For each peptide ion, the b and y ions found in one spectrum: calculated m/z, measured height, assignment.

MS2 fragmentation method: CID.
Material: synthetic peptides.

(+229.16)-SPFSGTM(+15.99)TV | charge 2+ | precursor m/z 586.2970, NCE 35
219.134 29 y2
317.202 19 b1
366.169 10 y3
414.255 3 b2
467.217 6 y4
524.238 16 y5
561.323 100 b3
611.271 97 y6
648.355 19 b4
705.377 10 b5
806.425 26 b6
855.392 23 y8
953.460 81 b7

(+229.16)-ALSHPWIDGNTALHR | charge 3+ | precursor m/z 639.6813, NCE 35
248.653 8 y4(2+)
301.207 12 b1
312.178 16 y2
319.695 18 b4(2+)
368.221 9 b5(2+)
384.709 6 y7(2+)
414.291 21 b2
425.262 9 y3
442.223 2 y8(2+)
461.261 66 b6(2+)
496.299 16 y4
498.765 3 y9(2+)
501.323 64 b3
517.803 44 b7(2+)
575.316 64 b8(2+)
591.804 29 y10(2+)
597.347 16 y5
603.827 12 b9(2+)
660.849 10 b10(2+)
708.860 3 y12(2+)
711.390 16 y6
735.435 1 b5
746.891 5 b12(2+)
768.411 69 y7
803.433 39 b13(2+)
871.962 21 b14(2+)
883.438 100 y8
921.514 2 b6
996.522 87 y9
1034.599 1 b7
1149.625 3 b8
1182.601 7 y10
1279.654 3 y11

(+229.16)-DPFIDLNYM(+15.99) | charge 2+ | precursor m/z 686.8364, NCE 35
329.117 55 y2
345.197 15 b1
443.159 36 y3
556.244 14 y4
589.318 24 b3
671.271 36 y5
702.402 76 b4
784.355 11 y6
817.429 36 b5
930.513 83 b6
931.423 30 y7
1028.476 12 y8
1044.556 100 b7
1207.620 83 b8

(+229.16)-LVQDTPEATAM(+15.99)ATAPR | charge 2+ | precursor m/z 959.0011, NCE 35
343.209 17 y3
442.323 17 b2
570.381 8 b3
685.408 100 b4
786.456 42 b5
787.878 17 y15(2+)
905.451 25 y9
1012.551 8 b7
1131.546 17 y11
1232.594 50 y12
1347.621 8 y13
1475.679 8 y14
1574.793 8 b13

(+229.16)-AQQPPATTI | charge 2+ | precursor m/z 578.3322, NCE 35
233.150 28 y2
301.207 3 b1
334.197 16 y3
429.266 18 b2
502.287 4 y5
557.324 100 b3
599.340 84 y6
654.377 3 b4
727.398 7 y7
822.467 42 b6
855.457 1 y8
923.515 61 b7
1024.562 1 b8

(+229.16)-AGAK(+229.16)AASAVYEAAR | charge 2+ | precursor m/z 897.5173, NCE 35
301.207 11 b1
317.193 24 y3
358.229 8 b2
429.266 18 b3
446.236 9 y4
508.319 29 b7(2+)
543.837 66 b8(2+)
593.371 90 b9(2+)
609.299 16 y5
674.903 57 b10(2+)
683.388 13 y11(2+)
708.367 13 y6
718.907 13 y12(2+)
739.424 87 b11(2+)
747.417 84 y13(2+)
774.943 100 b12(2+)
779.405 20 y7
786.524 55 b4
810.461 58 b13(2+)
857.561 35 b5
866.437 34 y8
928.598 30 b6
937.474 43 y9
1008.511 69 y10
1015.630 18 b7
1086.667 31 b8
1185.736 41 b9
1348.799 19 b10
1365.769 20 y11
1436.806 8 y12
1477.842 45 b11
1493.827 32 y13
1548.879 15 b12
1619.916 33 b13